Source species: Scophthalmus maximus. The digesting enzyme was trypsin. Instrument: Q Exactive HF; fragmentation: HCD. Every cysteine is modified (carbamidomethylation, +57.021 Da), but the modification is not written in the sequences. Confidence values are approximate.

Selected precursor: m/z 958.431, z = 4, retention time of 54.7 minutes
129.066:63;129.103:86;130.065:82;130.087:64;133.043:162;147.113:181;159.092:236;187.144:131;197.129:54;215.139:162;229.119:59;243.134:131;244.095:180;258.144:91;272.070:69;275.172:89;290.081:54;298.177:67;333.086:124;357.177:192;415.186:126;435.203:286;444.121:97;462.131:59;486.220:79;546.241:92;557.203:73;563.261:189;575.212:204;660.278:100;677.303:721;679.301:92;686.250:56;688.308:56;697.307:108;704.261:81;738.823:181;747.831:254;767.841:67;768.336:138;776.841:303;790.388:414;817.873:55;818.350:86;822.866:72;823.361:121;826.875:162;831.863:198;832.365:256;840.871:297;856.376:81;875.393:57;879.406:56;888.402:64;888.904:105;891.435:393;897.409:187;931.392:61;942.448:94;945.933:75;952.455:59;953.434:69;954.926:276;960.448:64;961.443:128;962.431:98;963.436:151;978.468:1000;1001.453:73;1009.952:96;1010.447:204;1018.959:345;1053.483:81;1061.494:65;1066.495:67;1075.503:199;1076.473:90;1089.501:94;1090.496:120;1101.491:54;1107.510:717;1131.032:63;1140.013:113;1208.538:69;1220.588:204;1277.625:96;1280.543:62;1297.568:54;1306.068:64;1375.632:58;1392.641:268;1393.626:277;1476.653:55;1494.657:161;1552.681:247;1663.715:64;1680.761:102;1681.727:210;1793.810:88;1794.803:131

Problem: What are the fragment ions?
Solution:
mz,ion
147.113,y1
275.172,y2
435.203,y3
563.261,y4
677.303,y5
790.388,y6
891.435,y7
978.468,y8
1107.510,y9
1220.588,y10
1277.625,y11
1392.641,y12
1552.681,y13
776.841,y13^2+
1681.727,y14
1794.803,y15
215.139,b2
856.376,b7
1208.538,b11
697.307,b13^2+
1494.657,b14
747.831,b14^2+
840.871,b15^2+
1793.810,b16
897.409,b16^2+
954.926,b17^2+
1018.959,b18^2+
1075.503,b19^2+
1140.013,b20^2+
1306.068,b23^2+
129.103,y1-H2O
130.087,y1-NH3
258.144,y2-NH3
546.241,y4-NH3
660.278,y5-NH3
960.448,y8-H2O
961.443,y8-NH3
1089.501,y9-H2O
1090.496,y9-NH3
1375.632,y12-NH3
767.841,y13-H2O^2+
768.336,y13-NH3^2+
197.129,b2-H2O
298.177,b3-H2O
688.308,b13-H2O^2+
1476.653,b14-H2O
738.823,b14-H2O^2+
1663.715,b15-NH3
831.863,b15-H2O^2+
832.365,b15-NH3^2+
888.402,b16-H2O^2+
888.904,b16-NH3^2+
945.933,b17-H2O^2+
1009.952,b18-H2O^2+
1010.447,b18-NH3^2+
1066.495,b19-H2O^2+
187.144,a2
229.119,internal-ID
243.134,internal-IE
244.095,internal-DQ
272.070,internal-EC-H2O
290.081,internal-EC
333.086,internal-CN(deam)G
357.177,internal-IDQ
462.131,internal-ECN(deam)G
486.220,internal-DQIE
133.043,imm C(cam)
159.092,imm W

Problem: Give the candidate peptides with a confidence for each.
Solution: ITTM(ox)TEYGHGTGQTWIDQIECN(deam)GLESTLNQCQK
Confidence: confident, 98%

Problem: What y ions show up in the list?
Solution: y1, y2, y3, y4, y5, y6, y7, y8, y9, y10, y11, y12, y13, y14 and y15.

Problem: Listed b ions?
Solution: b2, b7, b11, b13, b14, b15, b16, b17, b18, b19, b20 and b23.